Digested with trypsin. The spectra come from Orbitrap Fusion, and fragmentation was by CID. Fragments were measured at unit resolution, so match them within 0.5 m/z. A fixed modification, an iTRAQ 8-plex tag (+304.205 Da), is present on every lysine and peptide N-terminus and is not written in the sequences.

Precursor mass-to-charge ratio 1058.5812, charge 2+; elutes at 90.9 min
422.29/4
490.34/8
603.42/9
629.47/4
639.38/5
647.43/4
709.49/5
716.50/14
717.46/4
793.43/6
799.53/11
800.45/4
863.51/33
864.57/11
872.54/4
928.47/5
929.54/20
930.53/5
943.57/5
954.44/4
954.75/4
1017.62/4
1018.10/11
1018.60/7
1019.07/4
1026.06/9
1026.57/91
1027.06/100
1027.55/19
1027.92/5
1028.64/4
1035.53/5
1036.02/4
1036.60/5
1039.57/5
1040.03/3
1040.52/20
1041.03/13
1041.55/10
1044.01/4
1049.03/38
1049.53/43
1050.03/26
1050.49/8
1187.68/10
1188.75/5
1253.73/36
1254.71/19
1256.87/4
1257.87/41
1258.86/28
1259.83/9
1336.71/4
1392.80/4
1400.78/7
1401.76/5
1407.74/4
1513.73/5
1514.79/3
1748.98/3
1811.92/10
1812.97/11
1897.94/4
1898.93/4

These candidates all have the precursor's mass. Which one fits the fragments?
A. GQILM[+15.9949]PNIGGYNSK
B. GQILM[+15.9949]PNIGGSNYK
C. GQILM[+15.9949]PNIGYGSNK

GQILM[+15.9949]PNIGYGSNK, labeled C. Matches (b and y ions) = 10 for A, 10 for B and 12 for C.

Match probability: 99%
Interpreted peaks:
  1049.53 prec-H2O++
  1253.73 y(9)
  863.51 b(5)
  929.54 y(6)
  1254.71 y(9) 13C
  716.50 b(4)
  864.57 b(5) 13C
  1187.68 b(8)
  603.42 b(3)
  490.34 b(2)
  1400.78 y(10)
  930.53 y(6) 13C
  1188.75 b(8) 13C
  709.49 y(4)
  943.57 b(6)-NH3
  1401.76 y(10) 13C
  1513.73 y(11)
  717.46 b(4) 13C
  872.54 y(5)
  1407.74 b(10)
  1514.79 y(11) 13C